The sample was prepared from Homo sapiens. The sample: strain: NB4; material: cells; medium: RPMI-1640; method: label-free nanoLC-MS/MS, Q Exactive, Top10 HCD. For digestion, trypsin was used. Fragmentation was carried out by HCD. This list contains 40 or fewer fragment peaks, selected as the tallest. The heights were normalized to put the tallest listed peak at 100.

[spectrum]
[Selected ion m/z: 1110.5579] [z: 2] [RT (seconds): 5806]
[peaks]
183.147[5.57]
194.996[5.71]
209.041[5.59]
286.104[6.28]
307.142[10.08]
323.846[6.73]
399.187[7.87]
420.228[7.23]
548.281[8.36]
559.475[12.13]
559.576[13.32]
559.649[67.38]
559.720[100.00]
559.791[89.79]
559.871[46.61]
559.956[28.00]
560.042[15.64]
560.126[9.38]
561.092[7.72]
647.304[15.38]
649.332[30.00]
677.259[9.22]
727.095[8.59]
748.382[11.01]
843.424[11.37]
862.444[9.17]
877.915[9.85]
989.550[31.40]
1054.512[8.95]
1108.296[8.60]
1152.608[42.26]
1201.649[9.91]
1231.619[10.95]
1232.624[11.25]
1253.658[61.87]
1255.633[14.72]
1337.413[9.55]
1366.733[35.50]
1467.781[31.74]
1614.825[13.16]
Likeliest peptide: (ac)-M(ox)SSELFTLTYGALVTQLC(cam)K, 0.90
Calculated monoisotopic mass: 2219.0854 Da
Intensity explained: 32%
Bonds covered: 10 of 18
From protein: Trafficking protein particle complex subunit 3 (TRAPPC3, O43617)
Location: 14-32
Annotation: y11 at 1253.658, y10 at 1152.608, y12 at 1366.733, y13 at 1467.781, y9 at 989.550, y5 at 649.332, y14 at 1614.825, y2 at 307.142, y4 at 548.281, y3 at 420.228